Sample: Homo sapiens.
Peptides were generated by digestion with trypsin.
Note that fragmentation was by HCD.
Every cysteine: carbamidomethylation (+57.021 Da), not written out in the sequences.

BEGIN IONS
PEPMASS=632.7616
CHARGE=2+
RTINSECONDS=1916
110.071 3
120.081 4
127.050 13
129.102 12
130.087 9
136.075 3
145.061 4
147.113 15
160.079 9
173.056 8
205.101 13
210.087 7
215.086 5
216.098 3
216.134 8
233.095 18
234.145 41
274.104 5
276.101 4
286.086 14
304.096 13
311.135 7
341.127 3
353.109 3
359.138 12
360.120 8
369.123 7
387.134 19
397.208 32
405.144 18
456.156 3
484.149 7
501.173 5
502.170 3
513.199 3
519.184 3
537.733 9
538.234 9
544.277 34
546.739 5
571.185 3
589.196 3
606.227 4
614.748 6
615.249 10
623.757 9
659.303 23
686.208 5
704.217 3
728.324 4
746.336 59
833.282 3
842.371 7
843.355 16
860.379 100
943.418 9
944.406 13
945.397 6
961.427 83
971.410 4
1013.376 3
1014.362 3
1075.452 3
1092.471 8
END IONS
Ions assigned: {"147.113": "y1 +K", "234.145": "y2 +S", "397.208": "y3 +Y", "544.277": "y4 +F", "659.303": "y5 +D", "746.336": "y6 +S", "860.379": "y7 +N", "961.427": "y8 +T", "1092.471": "y9 +M", "546.739": "y9++", "173.056": "b2 +GD", "304.096": "b3 +M", "405.144": "b4 +T", "519.184": "b5 +N", "129.102": "y1-H2O", "130.087": "y1-NH3", "216.134": "y2-H2O", "728.324": "y6-H2O", "842.371": "y7-H2O", "843.355": "y7-NH3", "943.418": "y8-H2O", "944.406": "y8-NH3", "537.733": "y9-H2O++", "286.086": "b3-H2O", "387.134": "b4-H2O", "501.173": "b5-H2O", "589.196": "b6-NH3", "704.217": "b7-NH3", "1013.376": "b9-H2O", "145.061": "a2", "276.101": "a3", "623.757": "precursor-H2O++", "205.101": "int(MT-CO)", "215.086": "int(MT-H2O)", "216.098": "int(TN)", "233.095": "int(MT)", "513.199": "int(SDFY)", "120.081": "Imm-F", "136.075": "Imm-Y", "538.234": "y9-H2O++ M+1"}
Best candidate: GDMTNSDFYSK
Match confidence: 99%
Also possible: none in contention
Mods: none
Calculated mass: 1263.5078 Da
Matched intensity: 83%
Source protein: Plasma membrane calcium-transporting ATPase 2 (ATP2B2, Q01814)
Position in protein: 2-12
Protein's organism: Homo sapiens
Residues whose order the peaks leave open: G1-D2